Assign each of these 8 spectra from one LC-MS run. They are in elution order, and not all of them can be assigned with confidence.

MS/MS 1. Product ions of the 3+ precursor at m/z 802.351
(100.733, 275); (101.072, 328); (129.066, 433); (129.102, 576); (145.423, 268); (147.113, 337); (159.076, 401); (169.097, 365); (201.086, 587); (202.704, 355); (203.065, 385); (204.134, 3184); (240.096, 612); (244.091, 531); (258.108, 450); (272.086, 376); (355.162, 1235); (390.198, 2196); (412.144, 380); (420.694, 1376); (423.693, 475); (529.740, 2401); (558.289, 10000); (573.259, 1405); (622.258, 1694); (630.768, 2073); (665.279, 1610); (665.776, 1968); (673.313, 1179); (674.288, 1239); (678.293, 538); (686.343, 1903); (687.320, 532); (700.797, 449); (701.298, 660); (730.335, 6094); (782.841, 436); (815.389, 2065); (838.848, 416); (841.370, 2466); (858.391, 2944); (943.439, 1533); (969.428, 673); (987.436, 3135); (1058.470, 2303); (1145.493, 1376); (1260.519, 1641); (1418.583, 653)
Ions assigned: {"101.072": "Imm-Q", "129.066": "internal-AG", "129.102": "y1-H2O", "147.113": "y1", "159.076": "internal-SA", "169.097": "internal-PA", "201.086": "internal-AE", "203.065": "internal-DS", "204.134": "y2", "240.096": "internal-EQ-H2O", "244.091": "internal-QD", "258.108": "internal-EQ", "355.162": "internal-PAGE", "390.198": "y4", "420.694": "y9-H2O^2", "529.740": "b9^2", "558.289": "y6", "573.259": "b10^2", "622.258": "b11-NH3^2", "630.768": "b11^2", "665.279": "b12-H2O^2", "665.776": "b12-NH3^2", "673.313": "y7", "674.288": "b12^2", "686.343": "b6", "700.797": "b13-H2O^2", "701.298": "b13-NH3^2", "730.335": "y8", "815.389": "b7", "841.370": "y9-NH3", "858.391": "y9", "943.439": "b8", "969.428": "y10-H2O", "987.436": "y10", "1058.470": "b9", "1145.493": "b10", "1260.519": "b11", "1418.583": "b13"}
Ranked matches: {"LGRETEEQDSDSAEQGDPAGEGK": "99%"}

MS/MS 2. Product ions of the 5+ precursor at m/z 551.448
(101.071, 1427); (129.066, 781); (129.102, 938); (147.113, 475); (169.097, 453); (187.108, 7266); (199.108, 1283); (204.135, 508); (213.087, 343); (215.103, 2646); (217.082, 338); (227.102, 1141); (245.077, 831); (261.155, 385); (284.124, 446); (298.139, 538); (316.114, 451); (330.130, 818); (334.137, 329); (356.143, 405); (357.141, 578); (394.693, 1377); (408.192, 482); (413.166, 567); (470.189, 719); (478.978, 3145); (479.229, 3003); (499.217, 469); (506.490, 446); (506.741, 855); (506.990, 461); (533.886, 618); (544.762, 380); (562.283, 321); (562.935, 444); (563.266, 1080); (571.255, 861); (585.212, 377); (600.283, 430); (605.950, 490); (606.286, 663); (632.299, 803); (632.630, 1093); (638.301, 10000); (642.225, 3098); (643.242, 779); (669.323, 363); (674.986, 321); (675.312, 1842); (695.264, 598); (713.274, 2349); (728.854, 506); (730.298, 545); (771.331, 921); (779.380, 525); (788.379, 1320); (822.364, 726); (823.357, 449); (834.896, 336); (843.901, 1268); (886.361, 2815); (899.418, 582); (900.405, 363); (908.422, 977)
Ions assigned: {"101.071": "Imm-Q", "129.066": "internal-GA", "129.102": "y1-H2O", "147.113": "y1", "169.097": "internal-PA", "187.108": "y2-NH3", "199.108": "internal-TP", "204.135": "y2", "213.087": "b2", "227.102": "internal-PE", "284.124": "b3", "298.139": "internal-PAE", "356.143": "internal-PEE", "394.693": "y7^2", "413.166": "b4", "470.189": "b5", "544.762": "y10^2", "562.283": "y5", "562.935": "y15^3", "585.212": "b6", "605.950": "y16^3", "606.286": "y16^3 isotope", "638.301": "y17^3", "695.264": "b8-H2O", "713.274": "b8", "728.854": "y13^2", "779.380": "y14^2", "788.379": "y7", "834.896": "y15-H2O^2", "843.901": "y15^2", "899.418": "y16-H2O^2", "908.422": "y16^2"}
Ranked matches: {"DPAEGDGAQPEETPRDGDKPEETQGK": "99%"}

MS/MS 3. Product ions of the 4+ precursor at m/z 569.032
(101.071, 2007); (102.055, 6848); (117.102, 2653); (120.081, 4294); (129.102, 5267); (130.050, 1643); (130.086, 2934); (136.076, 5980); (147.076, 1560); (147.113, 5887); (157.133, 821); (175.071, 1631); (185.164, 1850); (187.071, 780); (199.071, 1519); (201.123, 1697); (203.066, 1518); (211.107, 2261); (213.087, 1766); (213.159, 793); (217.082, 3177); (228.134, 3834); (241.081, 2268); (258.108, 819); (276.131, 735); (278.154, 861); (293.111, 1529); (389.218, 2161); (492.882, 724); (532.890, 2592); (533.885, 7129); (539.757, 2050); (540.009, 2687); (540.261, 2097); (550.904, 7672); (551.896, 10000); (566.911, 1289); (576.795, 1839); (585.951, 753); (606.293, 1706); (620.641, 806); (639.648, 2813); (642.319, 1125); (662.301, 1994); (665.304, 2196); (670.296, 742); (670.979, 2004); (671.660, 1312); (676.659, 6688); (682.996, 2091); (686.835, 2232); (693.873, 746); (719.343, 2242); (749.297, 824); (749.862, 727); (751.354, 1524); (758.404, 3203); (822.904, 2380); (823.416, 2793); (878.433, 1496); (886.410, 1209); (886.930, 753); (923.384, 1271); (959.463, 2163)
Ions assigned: {"101.071": "Imm-Q", "102.055": "Imm-E", "129.102": "y1-H2O", "130.086": "y1-NH3", "147.113": "y1", "211.107": "b2-NH3", "228.134": "b2", "585.951": "b15^3", "620.641": "y15^3", "639.648": "y16^3", "693.873": "y11^2", "758.404": "y12^2", "822.904": "y13^2", "878.433": "b15^2", "886.930": "y14^2"}
Ranked matches: {"VQEGSQEEELRQAN[Deamidated]RELEK": "50%", "VQEGSQEEELRQ[Deamidated]ANRELEK": "45%"}

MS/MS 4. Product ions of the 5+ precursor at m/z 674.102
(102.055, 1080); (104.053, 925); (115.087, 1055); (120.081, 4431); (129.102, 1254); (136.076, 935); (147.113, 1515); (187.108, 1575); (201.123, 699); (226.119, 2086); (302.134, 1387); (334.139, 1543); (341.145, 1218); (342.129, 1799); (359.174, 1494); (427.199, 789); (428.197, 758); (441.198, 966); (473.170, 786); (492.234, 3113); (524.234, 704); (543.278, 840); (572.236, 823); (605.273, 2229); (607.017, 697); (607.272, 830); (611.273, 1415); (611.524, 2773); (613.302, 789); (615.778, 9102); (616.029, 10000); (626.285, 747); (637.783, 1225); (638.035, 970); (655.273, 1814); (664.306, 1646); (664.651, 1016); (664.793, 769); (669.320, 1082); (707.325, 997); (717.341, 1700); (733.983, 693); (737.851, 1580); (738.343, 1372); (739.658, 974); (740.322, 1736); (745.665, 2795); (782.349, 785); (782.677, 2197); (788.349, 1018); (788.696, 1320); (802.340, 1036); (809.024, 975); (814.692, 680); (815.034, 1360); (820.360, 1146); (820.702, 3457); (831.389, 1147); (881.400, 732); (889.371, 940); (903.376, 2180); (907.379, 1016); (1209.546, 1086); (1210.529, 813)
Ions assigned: {"102.055": "Imm-E", "104.053": "Imm-M", "120.081": "Imm-F", "129.102": "y1-H2O", "147.113": "y1", "302.134": "y5-NH3^2", "341.145": "internal-PQD", "342.129": "internal-PED", "359.174": "y6^2", "441.198": "internal-PEDV", "473.170": "b4", "572.236": "b5", "605.273": "y10^2", "655.273": "b6-H2O", "664.306": "y17^3", "669.320": "y11^2", "707.325": "y18^3", "717.341": "y6", "737.851": "y12^2", "745.665": "y19^3", "788.349": "y20^3", "802.340": "b7-H2O", "820.360": "b7", "820.702": "y21^3", "881.400": "y15^2", "889.371": "b8-H2O", "907.379": "b8", "1209.546": "y10"}
Ranked matches: {"MPEDVTFSPQDETQTAN[Deamidated]HKPEEHPEENTK": "60%", "MPEDVTFSPQDETQ[Deamidated]TANHKPEEHPEENTK": "20%", "MPEDVTFSPQ[Deamidated]DETQTANHKPEEHPEENTK": "20%"}

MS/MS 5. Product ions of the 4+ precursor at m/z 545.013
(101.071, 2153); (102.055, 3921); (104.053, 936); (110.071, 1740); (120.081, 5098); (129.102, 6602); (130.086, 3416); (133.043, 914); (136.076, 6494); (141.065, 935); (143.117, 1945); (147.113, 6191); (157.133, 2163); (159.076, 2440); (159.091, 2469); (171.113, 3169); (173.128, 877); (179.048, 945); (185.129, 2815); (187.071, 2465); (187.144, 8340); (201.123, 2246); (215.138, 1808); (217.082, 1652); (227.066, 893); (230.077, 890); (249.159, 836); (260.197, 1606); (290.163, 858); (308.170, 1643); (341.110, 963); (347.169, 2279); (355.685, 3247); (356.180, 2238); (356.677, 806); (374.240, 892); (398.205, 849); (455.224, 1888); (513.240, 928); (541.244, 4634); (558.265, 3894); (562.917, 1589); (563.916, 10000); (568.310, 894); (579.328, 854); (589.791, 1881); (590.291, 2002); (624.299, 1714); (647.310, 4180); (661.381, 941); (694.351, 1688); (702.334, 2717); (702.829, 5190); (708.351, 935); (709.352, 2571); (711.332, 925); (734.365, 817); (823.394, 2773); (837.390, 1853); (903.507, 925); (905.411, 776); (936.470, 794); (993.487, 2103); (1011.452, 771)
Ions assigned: {"101.071": "Imm-Q", "102.055": "Imm-E", "120.081": "Imm-F", "129.102": "y1-H2O", "130.086": "y1-NH3", "147.113": "y1", "159.091": "Imm-W", "290.163": "y4^2", "541.244": "b4-NH3", "558.265": "b4", "579.328": "y4", "589.791": "y10^2", "590.291": "y10^2 isotope", "647.310": "y11^2", "694.351": "y5", "702.334": "y12-H2O^2", "702.829": "y12-NH3^2", "711.332": "y12^2", "823.394": "y6", "936.470": "y7", "993.487": "y8"}
Ranked matches: {"KWENPTQN[Deamidated]NAGLEDFERK": "85%", "KWENPTQNN[Deamidated]AGLEDFERK": "10%"}

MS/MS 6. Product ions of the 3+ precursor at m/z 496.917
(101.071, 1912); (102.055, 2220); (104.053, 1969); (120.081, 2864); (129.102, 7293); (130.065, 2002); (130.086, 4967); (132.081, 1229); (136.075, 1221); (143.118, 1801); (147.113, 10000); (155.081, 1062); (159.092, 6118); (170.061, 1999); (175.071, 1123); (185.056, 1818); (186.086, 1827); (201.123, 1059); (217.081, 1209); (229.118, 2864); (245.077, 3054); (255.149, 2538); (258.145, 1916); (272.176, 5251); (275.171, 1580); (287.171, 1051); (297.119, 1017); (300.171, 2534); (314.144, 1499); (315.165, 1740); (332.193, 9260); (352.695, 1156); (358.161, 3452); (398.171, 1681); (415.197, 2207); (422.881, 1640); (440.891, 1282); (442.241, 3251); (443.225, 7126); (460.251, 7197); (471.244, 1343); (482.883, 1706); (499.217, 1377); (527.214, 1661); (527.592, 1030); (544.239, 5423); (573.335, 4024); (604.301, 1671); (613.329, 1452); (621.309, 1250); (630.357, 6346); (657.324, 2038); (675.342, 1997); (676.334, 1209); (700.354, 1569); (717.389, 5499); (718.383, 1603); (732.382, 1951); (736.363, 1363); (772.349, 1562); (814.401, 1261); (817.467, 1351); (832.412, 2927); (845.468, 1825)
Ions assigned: {"101.071": "Imm-Q", "102.055": "Imm-E", "129.102": "y1-H2O", "130.086": "y1-NH3", "147.113": "y1", "159.092": "Imm-W", "186.086": "internal-QG", "201.123": "internal-LD-CO", "217.081": "internal-DE-CO", "229.118": "internal-LD", "245.077": "internal-DE", "258.145": "y2-NH3", "272.176": "a2", "275.171": "y2", "287.171": "y5^2", "300.171": "b2", "314.144": "internal-QGQ", "315.165": "y3-NH3", "332.193": "y3", "358.161": "internal-LDE", "415.197": "b3", "442.241": "y4-H2O", "443.225": "y4-NH3", "460.251": "y4", "471.244": "internal-LDEL", "544.239": "b4", "573.335": "y5", "613.329": "y6-NH3", "630.357": "y6", "657.324": "b5", "717.389": "y7", "772.349": "b6", "814.401": "y8-H2O", "832.412": "y8"}
Ranked matches: {"WLDELDSGLQGQK": "99%"}

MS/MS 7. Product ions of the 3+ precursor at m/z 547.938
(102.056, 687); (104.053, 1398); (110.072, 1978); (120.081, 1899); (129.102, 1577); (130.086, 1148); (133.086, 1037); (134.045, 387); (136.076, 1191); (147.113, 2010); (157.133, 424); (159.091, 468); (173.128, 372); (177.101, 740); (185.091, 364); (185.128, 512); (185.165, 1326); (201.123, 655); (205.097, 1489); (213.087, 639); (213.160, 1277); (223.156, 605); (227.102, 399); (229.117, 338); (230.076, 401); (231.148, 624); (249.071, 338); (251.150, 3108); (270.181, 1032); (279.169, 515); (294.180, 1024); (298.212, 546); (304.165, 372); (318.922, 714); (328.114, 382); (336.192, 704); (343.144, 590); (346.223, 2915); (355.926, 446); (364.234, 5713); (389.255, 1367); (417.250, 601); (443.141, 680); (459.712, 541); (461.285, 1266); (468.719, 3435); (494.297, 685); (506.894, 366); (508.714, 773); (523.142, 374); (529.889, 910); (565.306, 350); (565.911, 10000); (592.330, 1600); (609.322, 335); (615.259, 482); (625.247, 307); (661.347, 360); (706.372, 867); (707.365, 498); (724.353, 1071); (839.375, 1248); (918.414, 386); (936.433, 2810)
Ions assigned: {"104.053": "Imm-M", "110.072": "Imm-H", "120.081": "Imm-F", "129.102": "y1-H2O", "130.086": "y1-NH3", "147.113": "y1", "173.128": "internal-SL-CO", "185.091": "internal-PN[Deamidated]-CO", "201.123": "internal-SL", "213.087": "internal-PN[Deamidated]", "223.156": "a2", "231.148": "b4^2", "251.150": "b2", "294.180": "y2", "328.114": "internal-PN[Deamidated]D", "343.144": "internal-PMN", "346.223": "b3-H2O", "364.234": "b3", "389.255": "y3-H2O", "443.141": "internal-PN[Deamidated]DD", "459.712": "y8-H2O^2", "461.285": "b4", "468.719": "y8^2", "494.297": "y4", "592.330": "b5", "609.322": "y5", "706.372": "b6", "724.353": "y6", "839.375": "y7", "918.414": "y8-H2O", "936.433": "y8"}
Ranked matches: {"HLIPMNPN[Deamidated]DDSLFK": "99%"}

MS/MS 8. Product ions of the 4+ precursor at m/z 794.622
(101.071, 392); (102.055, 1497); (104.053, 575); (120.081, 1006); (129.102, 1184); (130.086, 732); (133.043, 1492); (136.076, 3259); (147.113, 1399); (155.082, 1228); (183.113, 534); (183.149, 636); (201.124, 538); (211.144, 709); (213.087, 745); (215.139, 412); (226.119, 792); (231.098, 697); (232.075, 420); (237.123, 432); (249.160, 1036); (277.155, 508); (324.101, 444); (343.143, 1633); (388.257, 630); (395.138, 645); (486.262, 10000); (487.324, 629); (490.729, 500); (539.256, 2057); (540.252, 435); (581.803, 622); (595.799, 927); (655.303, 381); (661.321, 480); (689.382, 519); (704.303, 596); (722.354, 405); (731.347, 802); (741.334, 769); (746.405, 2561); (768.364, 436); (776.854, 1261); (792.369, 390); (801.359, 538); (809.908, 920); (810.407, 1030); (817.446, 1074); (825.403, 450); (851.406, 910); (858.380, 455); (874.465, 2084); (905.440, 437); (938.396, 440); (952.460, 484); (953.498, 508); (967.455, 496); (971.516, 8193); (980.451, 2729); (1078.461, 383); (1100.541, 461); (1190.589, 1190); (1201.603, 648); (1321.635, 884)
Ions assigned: {"102.055": "Imm-E", "104.053": "Imm-M", "129.102": "y1-H2O", "130.086": "y1-NH3", "133.043": "Imm-C(cam)", "136.076": "Imm-Y", "147.113": "y1", "155.082": "internal-PG", "183.113": "internal-VT-H2O", "183.149": "internal-PL-CO", "201.124": "internal-VT", "211.144": "internal-PL", "213.087": "internal-TE-H2O", "226.119": "internal-PGA", "231.098": "internal-TE", "232.075": "internal-C[Carbamidomethyl]A", "249.160": "a2", "277.155": "b2", "324.101": "internal-YC[Carbamidomethyl]", "388.257": "y4", "395.138": "internal-C[Carbamidomethyl]AY", "486.262": "y11^2", "487.324": "y5", "490.729": "b8^2", "539.256": "b9^2", "595.799": "b10^2", "661.321": "b11^2", "689.382": "y7", "741.334": "b12^2", "746.405": "y8", "776.854": "b13^2", "817.446": "y9", "851.406": "b7", "858.380": "b14^2", "874.465": "y10", "938.396": "b15^2", "952.460": "a8", "953.498": "y11-H2O", "971.516": "y11", "980.451": "b8", "1190.589": "b10", "1201.603": "y13", "1321.635": "b11"}
Ranked matches: {"YLGRMTEEPLMC[Carbamidomethyl]AYC[Carbamidomethyl]VTEPGAGSDVAGIK": "99%"}

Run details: The sample was prepared from Homo sapiens. Recorded for this sample: material: colorectal tissue, microdissected cells (FFPE); clinical group: adenoma. The sample was digested using trypsin. The peptide ions were fragmented by HCD.